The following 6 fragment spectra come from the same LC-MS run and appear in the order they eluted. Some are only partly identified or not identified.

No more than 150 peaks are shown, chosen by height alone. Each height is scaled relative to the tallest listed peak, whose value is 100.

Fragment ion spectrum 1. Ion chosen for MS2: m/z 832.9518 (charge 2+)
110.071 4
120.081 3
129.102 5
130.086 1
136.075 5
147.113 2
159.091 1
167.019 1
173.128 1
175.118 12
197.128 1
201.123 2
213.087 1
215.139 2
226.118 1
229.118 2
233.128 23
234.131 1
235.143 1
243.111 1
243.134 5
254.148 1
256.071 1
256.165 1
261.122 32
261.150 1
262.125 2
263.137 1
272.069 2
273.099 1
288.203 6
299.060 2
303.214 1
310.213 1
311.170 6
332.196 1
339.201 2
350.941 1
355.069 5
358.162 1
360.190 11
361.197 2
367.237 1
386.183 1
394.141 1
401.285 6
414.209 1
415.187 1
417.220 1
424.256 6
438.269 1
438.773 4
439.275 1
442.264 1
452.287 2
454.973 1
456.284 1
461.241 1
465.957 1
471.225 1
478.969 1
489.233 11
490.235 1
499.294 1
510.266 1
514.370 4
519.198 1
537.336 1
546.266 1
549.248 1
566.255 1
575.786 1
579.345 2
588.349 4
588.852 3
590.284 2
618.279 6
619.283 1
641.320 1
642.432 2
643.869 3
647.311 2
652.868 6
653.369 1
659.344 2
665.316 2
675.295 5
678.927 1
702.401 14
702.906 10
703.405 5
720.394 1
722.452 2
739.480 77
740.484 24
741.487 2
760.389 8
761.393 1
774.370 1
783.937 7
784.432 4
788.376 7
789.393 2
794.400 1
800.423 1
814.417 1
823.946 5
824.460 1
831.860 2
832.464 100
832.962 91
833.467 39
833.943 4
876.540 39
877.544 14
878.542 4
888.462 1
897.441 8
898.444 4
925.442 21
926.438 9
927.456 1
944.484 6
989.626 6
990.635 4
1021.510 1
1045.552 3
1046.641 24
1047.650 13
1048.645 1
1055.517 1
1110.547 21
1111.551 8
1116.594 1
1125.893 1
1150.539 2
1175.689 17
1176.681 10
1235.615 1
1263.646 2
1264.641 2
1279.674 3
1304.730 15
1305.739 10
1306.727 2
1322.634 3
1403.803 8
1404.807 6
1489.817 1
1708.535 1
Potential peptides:
1) PYVEEGLHPQIIIR at M+1 | strong
Modified residues: none
Labelled peaks: y1 175.118; y2 288.203; y3 401.285; y4 514.370; y5 642.432; y6 739.480; y7 876.540; y7(2+) 438.773; y8 989.626; y9 1046.641; y10 1175.689; y10(2+) 588.349; y11 1304.730; y11(2+) 652.868; y12 1403.803; y12(2+) 702.401; y13(2+) 783.937; b2 261.122; b3 360.190; b4 489.233; b5 618.279; b6 675.295; b7 788.376; b8 925.442; b10 1150.539; b10(2+) 575.786; b11 1263.646; b13 1489.817; y6-NH3 722.452; y10-H2O(2+) 579.345; y11-H2O(2+) 643.869; b2-H2O 243.111; b4-H2O 471.225; a2 233.128; a3 332.196; a4 461.241; a5 590.284; a7 760.389; a8 897.441; precursor-NH3(2+) 823.946; precursor(2+) 832.464; VE-CO internal 201.123; PQ internal 226.118; VE internal 229.118; YV-CO internal 235.143; YV internal 263.137; PQI internal 339.201; VEE internal 358.162; PQII internal 452.287; imm. H 110.071; imm. Y 136.075; a2 M+1 234.131; b2 M+1 262.125; b3 M+1 361.197; y7(2+) M+1 439.275; b4 M+1 490.235; y10(2+) M+1 588.852; b5 M+1 619.283; y11(2+) M+1 653.369; y12(2+) M+1 702.906; y12(2+) M+2 703.405; y6 M+1 740.484; y6 M+2 741.487; a7 M+1 761.393; y13(2+) M+1 784.432; precursor(2+) M+1 832.962; precursor(2+) M+2 833.467; y7 M+1 877.544; y7 M+2 878.542; a8 M+1 898.444; b8 M+1 926.438; y8 M+1 990.635; y9 M+1 1047.650; y9 M+2 1048.645; b11 M+1 1264.641; y11 M+1 1305.739; y12 M+1 1404.807

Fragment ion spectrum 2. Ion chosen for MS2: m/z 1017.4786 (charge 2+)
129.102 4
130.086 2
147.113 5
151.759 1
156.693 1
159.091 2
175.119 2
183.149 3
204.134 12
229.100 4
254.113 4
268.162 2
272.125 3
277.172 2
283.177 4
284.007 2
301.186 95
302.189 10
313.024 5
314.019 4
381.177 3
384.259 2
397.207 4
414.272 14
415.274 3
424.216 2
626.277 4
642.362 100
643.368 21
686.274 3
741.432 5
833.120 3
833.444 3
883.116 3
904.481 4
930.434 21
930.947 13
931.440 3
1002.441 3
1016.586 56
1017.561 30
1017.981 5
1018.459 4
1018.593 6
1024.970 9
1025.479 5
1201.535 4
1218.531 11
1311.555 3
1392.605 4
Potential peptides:
1) SSPLGQN(+0.98)DNSEYVPMLPGK | very weak
2) SSPLGQNDN(+0.98)SEYVPMLPGK | very weak
3) SSPLGQ(+0.98)NDNSEYVPMLPGK | very weak
The fragments leave the site open.
Labelled peaks for the leading candidate: y1 147.113; y2 204.134; y3 301.186; y4 414.272; y6 642.362; y7 741.432; y8 904.481; y17(2+) 930.434; b3 272.125; b13 1392.605; y1-H2O 129.102; y1-NH3 130.086; y3-H2O 283.177; b3-H2O 254.113; b5-H2O 424.216; PM internal 229.100; PLGQN(+0.98)D internal 626.277; y3 M+1 302.189; y4 M+1 415.274; y6 M+1 643.368

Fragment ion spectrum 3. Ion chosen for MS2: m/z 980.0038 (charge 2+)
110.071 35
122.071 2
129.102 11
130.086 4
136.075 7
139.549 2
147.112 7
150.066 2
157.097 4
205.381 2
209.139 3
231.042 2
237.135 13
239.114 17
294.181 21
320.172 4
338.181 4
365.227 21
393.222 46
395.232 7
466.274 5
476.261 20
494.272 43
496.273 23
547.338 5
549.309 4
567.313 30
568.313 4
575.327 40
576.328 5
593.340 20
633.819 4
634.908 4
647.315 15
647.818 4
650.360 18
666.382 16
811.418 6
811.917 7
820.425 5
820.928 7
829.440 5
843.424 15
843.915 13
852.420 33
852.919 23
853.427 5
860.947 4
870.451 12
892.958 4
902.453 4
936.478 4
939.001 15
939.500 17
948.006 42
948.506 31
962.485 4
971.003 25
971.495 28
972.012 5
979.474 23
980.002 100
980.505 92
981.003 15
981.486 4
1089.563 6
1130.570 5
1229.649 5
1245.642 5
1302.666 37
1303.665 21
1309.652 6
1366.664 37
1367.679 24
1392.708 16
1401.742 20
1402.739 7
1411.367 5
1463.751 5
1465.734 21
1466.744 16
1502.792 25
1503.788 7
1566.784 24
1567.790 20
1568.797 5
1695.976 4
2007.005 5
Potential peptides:
1) GVVHTVGGYM(+15.99)LYVATTFK | very strong
Modified residues: oxidation on M10 | Mass error: -2.1 ppm
Labelled peaks: y1 147.112; y2 294.181; y3 395.232; y4 496.273; y5 567.313; y6 666.382; y7 829.440; y9 1089.563; y11 1309.652; y12 1366.664; y13 1465.734; y14 1566.784; y15(2+) 852.420; b2 157.097; b4 393.222; b5 494.272; b6 593.340; b7 650.360; b9 870.451; b11 1130.570; b12(2+) 647.315; b13 1392.708; b14 1463.751; y1-NH3 130.086; y5-H2O 549.309; y7-H2O 811.418; y11-CH4SO 1245.642; y12-CH4SO 1302.666; y13-CH4SO 1401.742; y14-CH4SO 1502.792; y15-CH4SO(2+) 820.425; y15-H2O(2+) 843.424; y15-NH3(2+) 843.915; y16-H2O(2+) 892.958; b5-H2O 476.261; b6-H2O 575.327; a2 129.102; a4 365.227; a5 466.274; precursor-CH4SO(2+) 948.006; precursor-H2O(2+) 971.003; precursor(2+) 980.002; VH-CO internal 209.139; VH internal 237.135; HT internal 239.114; VHT-H2O internal 320.172; VHT internal 338.181; imm. H 110.071; imm. Y 136.075; y5 M+1 568.313; b6-H2O M+1 576.328; b12(2+) M+1 647.818; y15-CH4SO(2+) M+1 820.928; y15(2+) M+1 852.919; y15(2+) M+2 853.427; precursor-CH4SO(2+) M+1 948.506; precursor(2+) M+1 980.505; precursor(2+) M+2 981.003; y12-CH4SO M+1 1303.665; y12 M+1 1367.679; y13-CH4SO M+1 1402.739; y13 M+1 1466.744; y14-CH4SO M+1 1503.788; y14 M+1 1567.790; y14 M+2 1568.797

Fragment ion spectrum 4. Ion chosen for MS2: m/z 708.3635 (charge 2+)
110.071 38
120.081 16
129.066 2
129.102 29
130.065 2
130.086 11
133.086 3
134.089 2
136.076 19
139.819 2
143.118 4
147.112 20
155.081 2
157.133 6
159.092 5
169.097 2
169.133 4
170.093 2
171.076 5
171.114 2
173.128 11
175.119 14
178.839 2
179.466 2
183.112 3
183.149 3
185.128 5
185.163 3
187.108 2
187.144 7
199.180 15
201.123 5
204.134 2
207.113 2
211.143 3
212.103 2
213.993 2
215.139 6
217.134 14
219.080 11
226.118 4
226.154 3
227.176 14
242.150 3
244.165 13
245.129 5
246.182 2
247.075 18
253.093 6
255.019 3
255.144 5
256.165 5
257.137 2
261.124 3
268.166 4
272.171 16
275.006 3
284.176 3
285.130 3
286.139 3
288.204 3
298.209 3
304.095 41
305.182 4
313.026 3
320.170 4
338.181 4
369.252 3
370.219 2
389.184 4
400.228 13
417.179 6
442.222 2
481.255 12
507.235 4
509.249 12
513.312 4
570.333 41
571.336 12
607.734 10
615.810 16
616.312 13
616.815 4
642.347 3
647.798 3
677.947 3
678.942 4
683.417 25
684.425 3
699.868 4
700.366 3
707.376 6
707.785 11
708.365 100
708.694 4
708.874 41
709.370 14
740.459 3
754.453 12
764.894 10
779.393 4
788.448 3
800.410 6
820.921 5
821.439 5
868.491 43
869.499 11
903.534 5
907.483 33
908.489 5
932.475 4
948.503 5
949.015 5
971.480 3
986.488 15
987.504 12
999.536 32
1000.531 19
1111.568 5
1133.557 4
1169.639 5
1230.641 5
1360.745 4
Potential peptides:
1) DMGLMNAIGLQPR | strong
Modified residues: none | Mass error: +4.5 ppm
Labelled peaks: y1 175.119; y2 272.171; y3 400.228; y4 513.312; y5 570.333; y6 683.417; y7 754.453; y8 868.491; y9 999.536; y11 1169.639; b2 247.075; b3 304.095; b4 417.179; y2-NH3 255.144; a2 219.080; a4 389.184; AIG internal 242.150; y5 M+1 571.336; y6 M+1 684.425; y8 M+1 869.499

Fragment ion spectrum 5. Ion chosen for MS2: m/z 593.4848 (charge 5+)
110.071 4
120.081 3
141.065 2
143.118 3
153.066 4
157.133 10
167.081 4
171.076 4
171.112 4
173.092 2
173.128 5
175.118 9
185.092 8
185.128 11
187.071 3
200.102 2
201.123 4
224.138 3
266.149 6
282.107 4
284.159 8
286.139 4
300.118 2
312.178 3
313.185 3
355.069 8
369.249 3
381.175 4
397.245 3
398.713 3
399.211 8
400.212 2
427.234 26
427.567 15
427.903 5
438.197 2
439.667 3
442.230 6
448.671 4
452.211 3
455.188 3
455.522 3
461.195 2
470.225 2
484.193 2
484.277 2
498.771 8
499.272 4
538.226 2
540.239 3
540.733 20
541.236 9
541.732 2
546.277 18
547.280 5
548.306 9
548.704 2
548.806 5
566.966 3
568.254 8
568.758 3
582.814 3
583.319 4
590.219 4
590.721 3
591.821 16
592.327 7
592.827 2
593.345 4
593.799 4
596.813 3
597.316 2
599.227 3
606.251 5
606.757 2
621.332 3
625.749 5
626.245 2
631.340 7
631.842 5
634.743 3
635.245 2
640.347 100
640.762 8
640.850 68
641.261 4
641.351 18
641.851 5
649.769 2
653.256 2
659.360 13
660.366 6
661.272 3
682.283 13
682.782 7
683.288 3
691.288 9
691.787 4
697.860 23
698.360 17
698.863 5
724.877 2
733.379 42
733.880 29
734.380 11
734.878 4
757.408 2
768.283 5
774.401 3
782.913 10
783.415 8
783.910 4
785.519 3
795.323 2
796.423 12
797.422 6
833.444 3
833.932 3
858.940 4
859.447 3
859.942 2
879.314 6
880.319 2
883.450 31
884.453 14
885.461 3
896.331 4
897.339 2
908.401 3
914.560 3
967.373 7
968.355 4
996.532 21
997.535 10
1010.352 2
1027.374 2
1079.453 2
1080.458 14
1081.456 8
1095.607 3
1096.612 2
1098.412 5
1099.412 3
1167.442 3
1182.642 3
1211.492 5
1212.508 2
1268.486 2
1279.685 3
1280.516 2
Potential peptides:
1) IAQN(+0.98)DHDLGDMSTVADPSVISHLFSHR | strong
2) IAQ(+0.98)NDHDLGDMSTVADPSVISHLFSHR | very weak
The fragments leave the site open.
Modified residues: deamidation on N4 | Mass error: -0.1 ppm
Labelled peaks for the leading candidate: y1 175.118; y2 312.178; y3 399.211; y4 546.277; y5 659.360; y6 796.423; y6(2+) 398.713; y7 883.450; y7(2+) 442.230; y8 996.532; y8(2+) 498.771; y9 1095.607; y9(2+) 548.306; y10 1182.642; y10(2+) 591.821; y11 1279.685; y11(2+) 640.347; y11(3+) 427.234; y12(2+) 697.860; y13(2+) 733.379; y14(2+) 782.913; y15(2+) 833.444; b2 185.128; b3 313.185; b7 795.323; b8 908.401; b10 1080.458; b10(2+) 540.733; b11 1211.492; b11(2+) 606.251; b12(2+) 649.769; y10-H2O(2+) 582.814; y11-H2O(2+) 631.340; y14-NH3(2+) 774.401; b12-H2O 1280.516; b12-H2O(2+) 640.762; b13-H2O(2+) 691.288; a2 157.133; LG-CO internal 143.118; PS-H2O internal 167.081; LG internal 171.112; TV-CO internal 173.128; PS internal 185.092; AD internal 187.071; AQ internal 200.102; TV internal 201.123; PSV-H2O internal 266.149; DPS-H2O internal 282.107; PSV internal 284.159; DLG internal 286.139; DPS internal 300.118; PSVI internal 397.245; PSVIS internal 484.277; PSVISH internal 621.332; imm. H 110.071; imm. F 120.081; y3 M+1 400.212; y11(3+) M+1 427.567; y11(3+) M+2 427.903; y8(2+) M+1 499.272; b10(2+) M+1 541.236; b10(2+) M+2 541.732; y4 M+1 547.280; y9(2+) M+1 548.806; y10-H2O(2+) M+1 583.319; y10(2+) M+1 592.327; y10(2+) M+2 592.827; b11(2+) M+1 606.757; y11-H2O(2+) M+1 631.842; y11(2+) M+1 640.850; b12-H2O(2+) M+1 641.261; y11(2+) M+2 641.351; y11(2+) M+3 641.851; y5 M+1 660.366; b13-H2O(2+) M+1 691.787; y12(2+) M+1 698.360; y12(2+) M+2 698.863; y13(2+) M+1 733.880; y13(2+) M+2 734.380; y13(2+) M+3 734.878; y14(2+) M+1 783.415; y14(2+) M+2 783.910; y6 M+1 797.422; y7 M+1 884.453; y7 M+2 885.461; y8 M+1 997.535; b10 M+1 1081.456; y9 M+1 1096.612

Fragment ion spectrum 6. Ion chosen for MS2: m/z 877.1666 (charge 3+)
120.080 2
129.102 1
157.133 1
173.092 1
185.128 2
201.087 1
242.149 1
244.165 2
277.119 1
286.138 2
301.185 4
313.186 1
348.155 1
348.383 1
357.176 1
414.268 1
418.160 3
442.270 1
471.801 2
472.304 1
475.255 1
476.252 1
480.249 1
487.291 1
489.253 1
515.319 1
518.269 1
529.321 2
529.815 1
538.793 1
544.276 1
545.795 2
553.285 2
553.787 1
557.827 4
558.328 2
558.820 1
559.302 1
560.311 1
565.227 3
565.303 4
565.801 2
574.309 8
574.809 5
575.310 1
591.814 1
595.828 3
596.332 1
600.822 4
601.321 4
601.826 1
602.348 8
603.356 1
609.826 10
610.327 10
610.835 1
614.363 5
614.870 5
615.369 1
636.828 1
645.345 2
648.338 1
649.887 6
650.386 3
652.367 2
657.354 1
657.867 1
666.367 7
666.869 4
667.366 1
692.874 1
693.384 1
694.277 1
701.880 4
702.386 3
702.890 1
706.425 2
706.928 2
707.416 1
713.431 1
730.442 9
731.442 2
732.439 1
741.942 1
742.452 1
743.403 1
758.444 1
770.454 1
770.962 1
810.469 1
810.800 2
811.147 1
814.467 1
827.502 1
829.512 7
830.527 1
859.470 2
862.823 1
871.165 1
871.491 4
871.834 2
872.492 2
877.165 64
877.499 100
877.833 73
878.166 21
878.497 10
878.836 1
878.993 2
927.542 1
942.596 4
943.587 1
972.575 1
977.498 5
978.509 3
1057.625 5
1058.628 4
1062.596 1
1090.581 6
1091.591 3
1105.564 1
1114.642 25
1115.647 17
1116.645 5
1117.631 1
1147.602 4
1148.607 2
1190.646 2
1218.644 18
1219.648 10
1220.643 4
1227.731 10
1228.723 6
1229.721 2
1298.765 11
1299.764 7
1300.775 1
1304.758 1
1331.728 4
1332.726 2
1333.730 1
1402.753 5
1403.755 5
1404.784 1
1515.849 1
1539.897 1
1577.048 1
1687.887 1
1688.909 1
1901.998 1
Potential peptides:
1) AETARLTSFIGAIAIGDLVKSTLGPK | very strong
Modified residues: none | Mass error: -2.7 ppm
Labelled peaks: y2 244.165; y3 301.185; y4 414.268; y5 515.319; y6 602.348; y7 730.442; y8 829.512; y9 942.596; y9(2+) 471.801; y10 1057.625; y10(2+) 529.321; y11 1114.642; y11(2+) 557.827; y12 1227.731; y12(2+) 614.363; y13 1298.765; y13(2+) 649.887; y14(2+) 706.425; y15(2+) 741.942; y16 1539.897; y16(2+) 770.454; y24(3+) 810.469; b2 201.087; b7 743.403; b9 977.498; b9(2+) 489.253; b10 1090.581; b10(2+) 545.795; b11 1147.602; b11(2+) 574.309; b12 1218.644; b12(2+) 609.826; b13 1331.728; b13(2+) 666.367; b14 1402.753; b14(2+) 701.880; b15 1515.849; b17 1687.887; y1-H2O 129.102; b9-H2O(2+) 480.249; b11-H2O(2+) 565.303; b12-H2O(2+) 600.822; b12-NH3(2+) 601.321; b13-H2O(2+) 657.354; b14-H2O(2+) 692.874; a2 173.092; a10 1062.596; a12 1190.646; precursor-H2O(3+) 871.165; precursor-NH3(3+) 871.491; precursor(3+) 877.165; AI-CO internal 157.133; AI internal 185.128; IGA internal 242.149; IGD internal 286.138; GAIA internal 313.186; AIGD internal 357.176; imm. F 120.080; y9(2+) M+1 472.304; y11(2+) M+1 558.328; b11-H2O(2+) M+1 565.801; b11(2+) M+1 574.809; b11(2+) M+2 575.310; b12-NH3(2+) M+1 601.826; y6 M+1 603.356; b12(2+) M+1 610.327; y12(2+) M+1 614.870; y12(2+) M+2 615.369; y13(2+) M+1 650.386; b13(2+) M+1 666.869; b13(2+) M+2 667.366; b14(2+) M+1 702.386; b14(2+) M+2 702.890; y14(2+) M+1 706.928; y7 M+1 731.442; y7 M+2 732.439; y16(2+) M+1 770.962; y24(3+) M+1 810.800; precursor(3+) M+1 877.499; precursor(3+) M+2 877.833; precursor(3+) M+3 878.166; b9 M+1 978.509; y10 M+1 1058.628; b10 M+1 1091.591; y11 M+1 1115.647; y11 M+2 1116.645; b11 M+1 1148.607; b12 M+1 1219.648; b12 M+2 1220.643; y13 M+1 1299.764; y13 M+2 1300.775; b13 M+1 1332.726; b13 M+2 1333.730; b14 M+1 1403.755

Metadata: The biological source of the sample is Homo sapiens. Proteins were proteolysed with trypsin. MS2 fragmentation method: HCD.